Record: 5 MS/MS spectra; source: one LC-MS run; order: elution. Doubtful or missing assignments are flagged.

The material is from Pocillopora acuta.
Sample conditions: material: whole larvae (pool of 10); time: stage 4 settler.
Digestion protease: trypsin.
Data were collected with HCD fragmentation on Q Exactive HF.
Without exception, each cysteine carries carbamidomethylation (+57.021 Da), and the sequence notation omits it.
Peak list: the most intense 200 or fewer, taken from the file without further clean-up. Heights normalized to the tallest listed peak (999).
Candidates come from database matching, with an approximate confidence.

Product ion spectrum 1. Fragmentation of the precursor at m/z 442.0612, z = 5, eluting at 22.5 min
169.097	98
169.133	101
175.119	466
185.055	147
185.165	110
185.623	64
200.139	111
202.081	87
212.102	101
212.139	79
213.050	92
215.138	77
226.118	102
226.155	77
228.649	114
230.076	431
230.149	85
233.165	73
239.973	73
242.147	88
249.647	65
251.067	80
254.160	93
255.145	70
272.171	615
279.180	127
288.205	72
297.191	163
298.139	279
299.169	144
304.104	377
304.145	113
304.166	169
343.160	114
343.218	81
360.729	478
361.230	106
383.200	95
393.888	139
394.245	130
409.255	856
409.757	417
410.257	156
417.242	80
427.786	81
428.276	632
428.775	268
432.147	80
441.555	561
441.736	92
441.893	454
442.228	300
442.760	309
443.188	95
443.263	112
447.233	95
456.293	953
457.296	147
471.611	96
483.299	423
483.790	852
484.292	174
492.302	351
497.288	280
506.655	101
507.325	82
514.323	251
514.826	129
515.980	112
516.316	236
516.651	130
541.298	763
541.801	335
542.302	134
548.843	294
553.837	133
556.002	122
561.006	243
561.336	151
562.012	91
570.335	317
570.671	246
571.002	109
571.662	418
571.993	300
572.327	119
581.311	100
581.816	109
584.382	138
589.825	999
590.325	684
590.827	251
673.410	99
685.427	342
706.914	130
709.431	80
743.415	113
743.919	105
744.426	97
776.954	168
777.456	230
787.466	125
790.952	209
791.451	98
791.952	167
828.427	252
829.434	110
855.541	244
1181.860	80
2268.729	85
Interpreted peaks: 175.119 (y1+), 272.171 (y2+), 497.288 (y4+), 828.427 (y7+), 541.298 (y9++), 589.825 (y10++), 743.415 (y13++), 571.662 (y15+++), 226.155 (b2+), 297.191 (b3+), 394.245 (b4+), 360.729 (b7++), 409.255 (b8++), 514.323 (b10++), 343.218 (b10+++), 492.302 (b14+++), 515.980 (b15+++), 570.335 (b16+++), 254.160 (y2-H2O+), 255.145 (y2-NH3+), 383.200 (y3-NH3+), 581.311 (y10-NH3++), 279.180 (b3-H2O+), 553.837 (b11-H2O++), 169.097 (PA internal), 226.118 (PQ internal), 361.230 (b7++ isotope), 409.757 (b8++ isotope), 410.257 (b8++ 2nd isotope), 514.826 (b10++ isotope), 516.316 (b15+++ isotope), 516.651 (b15+++ 2nd isotope), 541.801 (y9++ isotope), 542.302 (y9++ 2nd isotope), 570.671 (b16+++ isotope), 571.002 (b16+++ 2nd isotope), 571.993 (y15+++ isotope), 572.327 (y15+++ 2nd isotope), 581.816 (y10-NH3++ isotope), 590.325 (y10++ isotope), 590.827 (y10++ 2nd isotope), 743.919 (y13++ isotope), 744.426 (y13++ 2nd isotope), 829.434 (y7+ isotope)
Suggested sequence: KPAPVARPPLPPRPAYPQPR with an M+1 precursor (99%)

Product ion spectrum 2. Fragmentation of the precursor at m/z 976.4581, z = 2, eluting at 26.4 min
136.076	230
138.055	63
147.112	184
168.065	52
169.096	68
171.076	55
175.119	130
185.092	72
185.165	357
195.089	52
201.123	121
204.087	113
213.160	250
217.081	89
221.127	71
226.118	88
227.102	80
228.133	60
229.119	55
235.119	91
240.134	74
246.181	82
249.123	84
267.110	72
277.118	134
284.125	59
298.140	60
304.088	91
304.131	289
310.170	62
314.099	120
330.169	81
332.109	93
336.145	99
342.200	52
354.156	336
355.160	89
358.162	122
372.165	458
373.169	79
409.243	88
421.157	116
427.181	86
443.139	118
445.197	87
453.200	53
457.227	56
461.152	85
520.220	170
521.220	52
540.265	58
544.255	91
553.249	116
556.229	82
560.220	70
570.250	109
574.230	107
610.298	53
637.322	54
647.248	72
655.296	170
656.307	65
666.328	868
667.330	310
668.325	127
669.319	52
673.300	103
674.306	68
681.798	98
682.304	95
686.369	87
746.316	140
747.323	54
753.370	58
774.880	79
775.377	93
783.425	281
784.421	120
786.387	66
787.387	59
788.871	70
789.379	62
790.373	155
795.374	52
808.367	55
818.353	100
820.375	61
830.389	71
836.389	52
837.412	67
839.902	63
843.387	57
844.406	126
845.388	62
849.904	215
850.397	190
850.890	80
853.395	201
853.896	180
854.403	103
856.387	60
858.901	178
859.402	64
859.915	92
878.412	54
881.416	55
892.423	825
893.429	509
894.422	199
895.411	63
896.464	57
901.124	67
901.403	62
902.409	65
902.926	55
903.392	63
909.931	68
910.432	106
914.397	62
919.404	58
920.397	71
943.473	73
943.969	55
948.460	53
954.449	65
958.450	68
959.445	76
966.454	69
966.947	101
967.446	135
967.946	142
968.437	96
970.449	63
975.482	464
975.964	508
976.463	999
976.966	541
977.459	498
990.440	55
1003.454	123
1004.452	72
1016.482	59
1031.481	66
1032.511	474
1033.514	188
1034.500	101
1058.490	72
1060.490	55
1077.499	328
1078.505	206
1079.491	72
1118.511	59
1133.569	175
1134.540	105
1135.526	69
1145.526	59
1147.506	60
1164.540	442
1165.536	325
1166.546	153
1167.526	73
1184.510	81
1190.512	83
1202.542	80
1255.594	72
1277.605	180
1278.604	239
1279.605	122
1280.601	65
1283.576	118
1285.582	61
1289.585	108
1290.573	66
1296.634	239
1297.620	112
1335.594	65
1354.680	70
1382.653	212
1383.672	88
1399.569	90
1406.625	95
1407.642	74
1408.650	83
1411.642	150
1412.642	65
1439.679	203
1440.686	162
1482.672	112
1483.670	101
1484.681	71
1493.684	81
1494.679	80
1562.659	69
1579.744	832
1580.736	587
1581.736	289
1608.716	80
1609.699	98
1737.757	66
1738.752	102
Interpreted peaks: 147.112 (y1+), 246.181 (y2+), 409.243 (y3+), 666.328 (y5+), 795.374 (y6+), 892.423 (y7+), 1077.499 (y9+), 1164.540 (y10+), 1277.605 (y11+), 1493.684 (y13+), 1608.716 (y14+), 1737.757 (y15+), 213.160 (b2+), 342.200 (b3+), 457.227 (b4+), 544.255 (b5+), 673.300 (b6+), 786.387 (b7+), 1058.490 (b10+), 1003.454 (y8-NH3+), 1060.490 (y9-NH3+), 1147.506 (y10-NH3+), 655.296 (b6-H2O+), 185.165 (a2+), 966.454 (parent-H2O++), 966.947 (parent-NH3++), 314.099 (EDS-H2O internal), 332.109 (EDS internal), 355.160 (QPE internal), 358.162 (IED internal), 461.152 (EDSE internal), 520.220 (PCYV internal), 647.248 (PEPCY internal), 746.316 (PEPCYV internal), 136.076 (imm Y), 521.220 (PCYV internal isotope), 667.330 (y5+ isotope), 674.306 (b6+ isotope), 747.323 (PEPCYV internal isotope), 787.387 (b7+ isotope), 893.429 (y7+ isotope), 967.446 (parent-NH3++ isotope), 967.946 (parent-NH3++ 2nd isotope), 1004.452 (y8-NH3+ isotope), 1078.505 (y9+ isotope), 1165.536 (y10+ isotope), 1166.546 (y10+ 2nd isotope), 1278.604 (y11+ isotope), 1279.605 (y11+ 2nd isotope), 1280.601 (y11+ 3rd isotope), 1494.679 (y13+ isotope), 1738.752 (y15+ isotope)
Suggested sequence: VIEDSELSGQPEPCYVK with an M+2 precursor (99%)

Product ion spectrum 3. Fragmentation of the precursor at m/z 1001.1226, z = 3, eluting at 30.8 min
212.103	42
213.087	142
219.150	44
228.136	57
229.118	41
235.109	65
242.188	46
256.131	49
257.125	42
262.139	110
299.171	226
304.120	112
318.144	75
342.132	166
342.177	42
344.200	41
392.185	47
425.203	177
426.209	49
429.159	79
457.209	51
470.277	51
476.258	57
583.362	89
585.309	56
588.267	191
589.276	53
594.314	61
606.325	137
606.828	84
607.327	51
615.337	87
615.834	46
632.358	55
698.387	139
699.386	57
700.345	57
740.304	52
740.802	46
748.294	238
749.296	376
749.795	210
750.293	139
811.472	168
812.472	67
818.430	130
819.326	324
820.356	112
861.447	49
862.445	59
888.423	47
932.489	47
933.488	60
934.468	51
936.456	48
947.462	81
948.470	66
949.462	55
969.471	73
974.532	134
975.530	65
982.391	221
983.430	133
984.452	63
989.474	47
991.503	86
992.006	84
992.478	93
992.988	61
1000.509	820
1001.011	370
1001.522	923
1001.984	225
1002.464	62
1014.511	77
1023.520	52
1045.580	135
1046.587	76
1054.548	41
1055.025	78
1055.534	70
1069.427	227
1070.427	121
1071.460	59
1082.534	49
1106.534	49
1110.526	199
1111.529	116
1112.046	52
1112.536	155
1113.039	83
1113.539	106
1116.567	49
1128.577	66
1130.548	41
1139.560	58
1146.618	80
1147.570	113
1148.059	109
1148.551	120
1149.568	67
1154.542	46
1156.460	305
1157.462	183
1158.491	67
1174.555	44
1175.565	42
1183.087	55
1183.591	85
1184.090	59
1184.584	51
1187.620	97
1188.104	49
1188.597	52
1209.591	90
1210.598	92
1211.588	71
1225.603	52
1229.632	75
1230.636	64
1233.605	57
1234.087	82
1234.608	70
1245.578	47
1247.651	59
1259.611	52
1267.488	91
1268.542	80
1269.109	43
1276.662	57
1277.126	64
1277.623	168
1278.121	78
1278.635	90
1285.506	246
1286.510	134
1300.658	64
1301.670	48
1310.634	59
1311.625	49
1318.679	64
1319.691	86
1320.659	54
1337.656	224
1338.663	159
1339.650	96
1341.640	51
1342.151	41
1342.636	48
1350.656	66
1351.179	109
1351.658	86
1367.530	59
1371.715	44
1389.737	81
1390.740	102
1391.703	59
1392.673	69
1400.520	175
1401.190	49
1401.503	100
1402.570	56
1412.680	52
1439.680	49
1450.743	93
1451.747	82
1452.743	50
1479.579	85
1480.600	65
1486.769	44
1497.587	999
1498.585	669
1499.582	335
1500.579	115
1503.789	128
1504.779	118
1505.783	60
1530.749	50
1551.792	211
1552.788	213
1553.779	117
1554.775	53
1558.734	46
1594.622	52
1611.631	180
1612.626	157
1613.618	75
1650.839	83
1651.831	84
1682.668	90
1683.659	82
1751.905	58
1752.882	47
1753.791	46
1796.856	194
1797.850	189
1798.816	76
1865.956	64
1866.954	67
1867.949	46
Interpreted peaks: 262.139 (y2+), 425.203 (y3+), 588.267 (y4+), 748.294 (y5+), 819.326 (y6+), 982.391 (y7+), 1069.427 (y8+), 1156.460 (y9+), 1285.506 (y10+), 1400.520 (y11+), 1497.587 (y12+), 749.296 (y12++), 1611.631 (y13+), 1682.668 (y14+), 242.188 (b2+), 470.277 (b4+), 583.362 (b5+), 698.387 (b6+), 811.472 (b7+), 974.532 (b8+), 1045.580 (b9+), 1146.618 (b10+), 1247.651 (b11+), 1389.737 (b13+), 1503.789 (b14+), 1267.488 (y10-H2O+), 1479.579 (y12-H2O+), 1594.622 (y13-NH3+), 615.337 (b11-H2O++), 1371.715 (b13-H2O+), 1486.769 (b14-NH3+), 212.103 (NP internal), 213.087 (PD internal), 228.136 (NI internal), 229.118 (ID internal), 235.109 (YA internal), 257.125 (AAN internal), 342.132 (PDE internal), 342.177 (NNI internal), 392.185 (DIY internal), 429.159 (PDES internal), 426.209 (y3+ isotope), 615.834 (b11-H2O++ isotope), 699.386 (b6+ isotope), 749.795 (y12++ isotope), 750.293 (y12++ 2nd isotope), 812.472 (b7+ isotope), 975.530 (b8+ isotope), 1046.587 (b9+ isotope), 1070.427 (y8+ isotope), 1157.462 (y9+ isotope), 1286.510 (y10+ isotope), 1390.740 (b13+ isotope), 1498.585 (y12+ isotope), 1499.582 (y12+ 2nd isotope), 1500.579 (y12+ 3rd isotope), 1612.626 (y13+ isotope), 1613.618 (y13+ 2nd isotope), 1683.659 (y14+ isotope)
Suggested sequence: LKNNIDIYATTAANPDESSYACYYDK with an M+1 precursor (99%)

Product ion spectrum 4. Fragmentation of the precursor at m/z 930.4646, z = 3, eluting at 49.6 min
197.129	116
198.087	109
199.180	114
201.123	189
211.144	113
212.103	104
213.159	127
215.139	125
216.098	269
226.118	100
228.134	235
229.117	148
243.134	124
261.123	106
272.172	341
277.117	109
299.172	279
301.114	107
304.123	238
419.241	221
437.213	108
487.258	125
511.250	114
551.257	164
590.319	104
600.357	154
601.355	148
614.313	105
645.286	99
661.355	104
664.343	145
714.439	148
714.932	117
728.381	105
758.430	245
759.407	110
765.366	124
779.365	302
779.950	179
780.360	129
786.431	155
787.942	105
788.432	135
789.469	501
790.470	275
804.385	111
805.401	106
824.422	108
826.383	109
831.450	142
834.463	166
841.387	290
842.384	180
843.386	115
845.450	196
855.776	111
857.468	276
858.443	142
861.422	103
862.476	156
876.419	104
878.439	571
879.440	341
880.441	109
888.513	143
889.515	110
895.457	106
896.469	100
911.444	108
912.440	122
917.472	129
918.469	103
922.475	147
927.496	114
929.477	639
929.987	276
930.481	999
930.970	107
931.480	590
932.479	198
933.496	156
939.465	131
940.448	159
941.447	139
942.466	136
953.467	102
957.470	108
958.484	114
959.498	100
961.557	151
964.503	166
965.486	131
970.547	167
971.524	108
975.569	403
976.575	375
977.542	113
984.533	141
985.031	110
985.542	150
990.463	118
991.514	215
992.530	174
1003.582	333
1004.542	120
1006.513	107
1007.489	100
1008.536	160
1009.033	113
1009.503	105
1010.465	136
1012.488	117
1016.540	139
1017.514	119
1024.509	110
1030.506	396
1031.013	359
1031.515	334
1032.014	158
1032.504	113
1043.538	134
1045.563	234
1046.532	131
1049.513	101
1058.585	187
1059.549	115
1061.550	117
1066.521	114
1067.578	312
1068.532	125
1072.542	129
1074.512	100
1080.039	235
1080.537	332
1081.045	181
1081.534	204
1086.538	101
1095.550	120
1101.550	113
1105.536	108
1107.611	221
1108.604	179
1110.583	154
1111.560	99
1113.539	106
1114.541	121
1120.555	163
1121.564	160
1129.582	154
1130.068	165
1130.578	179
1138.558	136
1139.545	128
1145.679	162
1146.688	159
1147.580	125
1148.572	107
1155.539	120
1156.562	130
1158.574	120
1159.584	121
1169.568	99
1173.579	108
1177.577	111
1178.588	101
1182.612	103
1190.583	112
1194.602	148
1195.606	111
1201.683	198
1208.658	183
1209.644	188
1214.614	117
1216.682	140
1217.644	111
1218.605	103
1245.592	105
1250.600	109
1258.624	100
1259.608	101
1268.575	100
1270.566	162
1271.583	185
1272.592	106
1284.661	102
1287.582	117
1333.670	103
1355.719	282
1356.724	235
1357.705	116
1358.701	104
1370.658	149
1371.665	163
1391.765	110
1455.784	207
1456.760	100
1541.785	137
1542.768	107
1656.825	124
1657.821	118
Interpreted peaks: 272.172 (y2+), 487.258 (y4+), 600.357 (y5+), 786.431 (y6+), 857.468 (y7+), 970.547 (y8+), 1107.611 (y9+), 1208.658 (y10+), 1355.719 (y11+), 1656.825 (y14+), 1030.506 (y18++), 1080.039 (y19++), 1129.582 (y20++), 299.172 (b3+), 1245.592 (b12+), 965.486 (b18++), 1120.555 (y20-H2O++), 511.250 (b5-H2O+), 1113.539 (b11-NH3+), 929.477 (parent+++), 601.355 (y5+ isotope), 1031.013 (y18++ isotope), 1031.515 (y18++ 2nd isotope), 1032.014 (y18++ 3rd isotope), 1080.537 (y19++ isotope), 1081.045 (y19++ 2nd isotope), 1108.604 (y9+ isotope), 1114.541 (b11-NH3+ isotope), 1356.724 (y11+ isotope), 1657.821 (y14+ isotope)
Suggested sequence: AINTEVVGCSVDSVFTHLAWINTPR with an M+3 precursor (75%); else AIN[+0.9840]TEVVGCSVDSVFTHLAWINTPR with an M+2 precursor (25%)
Deamidation and a 13C precursor both add about 1 Da.

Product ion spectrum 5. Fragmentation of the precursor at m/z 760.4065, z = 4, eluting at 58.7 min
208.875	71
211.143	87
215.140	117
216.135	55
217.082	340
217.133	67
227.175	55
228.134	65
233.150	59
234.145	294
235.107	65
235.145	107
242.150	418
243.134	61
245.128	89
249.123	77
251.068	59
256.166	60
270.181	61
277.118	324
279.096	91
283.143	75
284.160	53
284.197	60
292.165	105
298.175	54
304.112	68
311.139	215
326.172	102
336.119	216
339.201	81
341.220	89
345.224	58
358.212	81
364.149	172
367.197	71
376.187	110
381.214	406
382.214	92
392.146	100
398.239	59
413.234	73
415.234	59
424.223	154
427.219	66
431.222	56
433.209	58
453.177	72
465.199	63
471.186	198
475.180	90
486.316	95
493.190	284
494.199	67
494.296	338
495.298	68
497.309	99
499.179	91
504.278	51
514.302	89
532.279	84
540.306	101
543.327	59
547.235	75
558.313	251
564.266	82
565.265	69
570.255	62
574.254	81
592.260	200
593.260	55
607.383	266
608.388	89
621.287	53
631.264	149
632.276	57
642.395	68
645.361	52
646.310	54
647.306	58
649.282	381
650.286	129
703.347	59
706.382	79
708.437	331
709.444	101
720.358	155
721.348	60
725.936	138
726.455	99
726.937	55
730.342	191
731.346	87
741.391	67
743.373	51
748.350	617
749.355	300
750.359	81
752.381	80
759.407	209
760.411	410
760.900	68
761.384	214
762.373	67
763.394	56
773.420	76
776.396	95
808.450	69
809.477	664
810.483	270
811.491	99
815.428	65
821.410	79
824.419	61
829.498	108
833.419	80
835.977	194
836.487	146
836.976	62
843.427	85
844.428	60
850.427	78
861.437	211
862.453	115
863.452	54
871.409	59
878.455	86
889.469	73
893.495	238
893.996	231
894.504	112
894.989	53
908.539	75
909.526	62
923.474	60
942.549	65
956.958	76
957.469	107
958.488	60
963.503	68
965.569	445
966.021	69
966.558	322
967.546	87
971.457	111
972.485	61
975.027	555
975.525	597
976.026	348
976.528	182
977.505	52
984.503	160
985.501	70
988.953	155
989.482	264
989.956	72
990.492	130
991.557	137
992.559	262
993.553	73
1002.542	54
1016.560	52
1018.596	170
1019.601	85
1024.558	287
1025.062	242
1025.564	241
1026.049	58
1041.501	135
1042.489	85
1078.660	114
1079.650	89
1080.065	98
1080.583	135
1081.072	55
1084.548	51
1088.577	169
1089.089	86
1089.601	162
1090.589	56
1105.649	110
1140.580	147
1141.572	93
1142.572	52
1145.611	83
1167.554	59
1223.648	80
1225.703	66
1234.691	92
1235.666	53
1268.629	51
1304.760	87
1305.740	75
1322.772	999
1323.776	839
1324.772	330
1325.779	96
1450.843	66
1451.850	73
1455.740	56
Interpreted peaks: 234.145 (y2+), 381.214 (y3+), 494.296 (y4+), 607.383 (y5+), 708.437 (y6+), 809.477 (y7+), 908.539 (y8+), 965.569 (y9+), 1078.660 (y10+), 1225.703 (y11+), 1322.772 (y12+), 725.936 (y13++), 835.977 (y15++), 893.495 (y16++), 975.027 (y17++), 1024.558 (y18++), 217.082 (b2+), 364.149 (b3+), 493.190 (b4+), 592.260 (b5+), 649.282 (b6+), 748.350 (b7+), 861.437 (b8+), 989.482 (b9+), 1088.577 (b10+), 216.135 (y2-H2O+), 1304.760 (y12-H2O+), 1305.740 (y12-NH3+), 966.021 (y17-H2O++), 1080.065 (y19-NH3++), 475.180 (b4-H2O+), 574.254 (b5-H2O+), 631.264 (b6-H2O+), 730.342 (b7-H2O+), 843.427 (b8-H2O+), 971.457 (b17-NH3++), 465.199 (a4+), 564.266 (a5+), 621.287 (a6+), 720.358 (a7+), 215.140 (TL internal), 217.133 (PF-CO internal), 227.175 (LL internal), 228.134 (QV internal), 235.107 (FS internal), 242.150 (LQ internal), 245.128 (PF internal), 249.123 (FE-CO internal), 256.166 (VGV internal), 270.181 (GVL internal), 277.118 (FE internal), 279.096 (YD internal), 292.165 (YK internal), 336.119 (YDG internal), 341.220 (VLQ internal), 358.212 (PFL internal), 376.187 (FEV internal), 392.146 (DFE internal), 398.239 (GVLQ internal), 415.234 (PFLG internal), 433.209 (FEVG internal), 499.179 (YDGY internal), 504.278 (LQVY internal), 514.302 (PFLGV internal), 235.145 (y2+ isotope), 382.214 (y3+ isotope), 495.298 (y4+ isotope), 565.265 (a5+ isotope), 593.260 (b5+ isotope), 608.388 (y5+ isotope), 650.286 (b6+ isotope), 709.444 (y6+ isotope), 731.346 (b7-H2O+ isotope), 749.355 (b7+ isotope), 750.359 (b7+ 2nd isotope), 810.483 (y7+ isotope), 811.491 (y7+ 2nd isotope), 844.428 (b8-H2O+ isotope), 893.996 (y16++ isotope), 894.504 (y16++ 2nd isotope), 975.525 (y17++ isotope), 976.026 (y17++ 2nd isotope), 976.528 (y17++ 3rd isotope), 990.492 (b9+ isotope), 1025.062 (y18++ isotope), 1025.564 (y18++ 2nd isotope), 1323.776 (y12+ isotope), 1324.772 (y12+ 2nd isotope), 1325.779 (y12+ 3rd isotope)
Suggested sequence: TDFEVGVLQVYDGYKPFLGVTTLLFSK with an M+2 precursor (99%)